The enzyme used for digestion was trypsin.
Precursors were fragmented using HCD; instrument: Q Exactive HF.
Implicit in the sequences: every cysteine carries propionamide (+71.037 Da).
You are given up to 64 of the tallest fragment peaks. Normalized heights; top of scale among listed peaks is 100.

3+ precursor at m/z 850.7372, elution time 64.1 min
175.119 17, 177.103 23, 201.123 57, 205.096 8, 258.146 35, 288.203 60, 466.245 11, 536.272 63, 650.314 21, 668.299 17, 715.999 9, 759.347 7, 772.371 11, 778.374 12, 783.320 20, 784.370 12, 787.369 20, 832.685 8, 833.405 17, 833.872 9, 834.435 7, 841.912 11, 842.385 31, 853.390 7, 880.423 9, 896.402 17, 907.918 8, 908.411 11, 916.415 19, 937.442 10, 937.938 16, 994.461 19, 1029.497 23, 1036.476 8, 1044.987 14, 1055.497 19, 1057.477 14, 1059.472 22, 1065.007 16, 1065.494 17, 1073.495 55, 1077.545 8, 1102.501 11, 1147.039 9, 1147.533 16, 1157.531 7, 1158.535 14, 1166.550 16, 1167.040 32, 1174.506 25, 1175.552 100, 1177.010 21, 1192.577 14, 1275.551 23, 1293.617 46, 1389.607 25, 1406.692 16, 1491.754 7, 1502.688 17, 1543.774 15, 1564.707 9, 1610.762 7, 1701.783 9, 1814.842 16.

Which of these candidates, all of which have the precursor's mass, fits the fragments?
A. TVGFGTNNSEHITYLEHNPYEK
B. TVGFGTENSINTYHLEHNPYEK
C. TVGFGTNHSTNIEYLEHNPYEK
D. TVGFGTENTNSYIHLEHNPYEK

A

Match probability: 99%
Ions assigned: 536.272 y4, 650.314 y5, 787.369 y6, 916.415 y7, 1029.497 y8, 1192.577 y9, 1293.617 y10, 1406.692 y11, 1543.774 y12, 772.371 y12 2+, 880.423 y14 2+, 937.442 y15 2+, 994.461 y16 2+, 1044.987 y17 2+, 1073.495 y18 2+, 1147.039 y19 2+, 1175.552 y20 2+, 201.123 b2, 258.146 b3, 1036.476 y17-NH3 2+, 1166.550 y20-H2O 2+, 1167.040 y20-NH3 2+, 177.103 int GF-CO, 205.096 int GF, 937.938 y15 2+ M+1, 1147.533 y19 2+ M+1